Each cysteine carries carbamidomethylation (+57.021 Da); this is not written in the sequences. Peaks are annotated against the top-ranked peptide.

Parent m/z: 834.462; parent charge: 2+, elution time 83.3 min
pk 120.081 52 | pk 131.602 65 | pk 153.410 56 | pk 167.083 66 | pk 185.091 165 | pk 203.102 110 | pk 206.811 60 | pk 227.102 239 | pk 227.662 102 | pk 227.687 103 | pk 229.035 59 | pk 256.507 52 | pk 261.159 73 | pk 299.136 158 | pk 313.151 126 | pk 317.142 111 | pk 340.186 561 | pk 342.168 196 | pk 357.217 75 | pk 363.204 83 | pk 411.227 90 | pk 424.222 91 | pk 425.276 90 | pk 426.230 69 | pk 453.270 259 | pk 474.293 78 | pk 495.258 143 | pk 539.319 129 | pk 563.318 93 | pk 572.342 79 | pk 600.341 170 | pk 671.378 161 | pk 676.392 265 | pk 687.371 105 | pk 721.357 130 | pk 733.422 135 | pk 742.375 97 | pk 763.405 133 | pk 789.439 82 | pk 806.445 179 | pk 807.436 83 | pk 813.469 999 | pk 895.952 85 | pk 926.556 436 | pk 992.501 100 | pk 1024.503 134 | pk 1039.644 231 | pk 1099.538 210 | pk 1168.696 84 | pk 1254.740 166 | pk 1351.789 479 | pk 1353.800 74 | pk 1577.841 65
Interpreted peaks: b2-H2O = 185.091 | b2 = 203.102 | b3-H2O = 299.136 | internal TNP = 313.151 | b3 = 317.142 | internal PLE = 340.186 | internal LPLE = 453.270 | y4 = 474.293 | internal PSQLL = 539.319 | y12++ = 676.392 | y13++ = 733.422 | b7 = 742.375 | y7 = 813.469 | y8 = 926.556 | y9 = 1039.644 | y11 = 1254.740 | y12 = 1351.789
Putative peptide: TTNPSQLLPLELVDK (99%)
Modified residues: none | Chemical formula: C74H126N18O25 | Calculated monoisotopic mass: 1666.9142 Da | Matched intensity: 55% | Bond coverage: 7 of 14 | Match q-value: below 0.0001 | Protein: U6 snRNA-associated Sm-like protein LSm5 (LSM5, Q9Y4Y9) | Measured neutral mass: 1666.909 Da | Peptide ends: one end was not made by the enzyme | Stretches of unproven order: S5-Q6, P9-E11, L12-K15

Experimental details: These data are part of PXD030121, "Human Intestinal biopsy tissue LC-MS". The biological material was derived from Homo sapiens. Experimental condition: material: colon biopsy tissue; clinical group: severe ulcerative colitis; treatment: none (no infliximab history). The digesting enzyme was trypsin. Spectra from Orbitrap Exploris 480, fragmentation method HCD.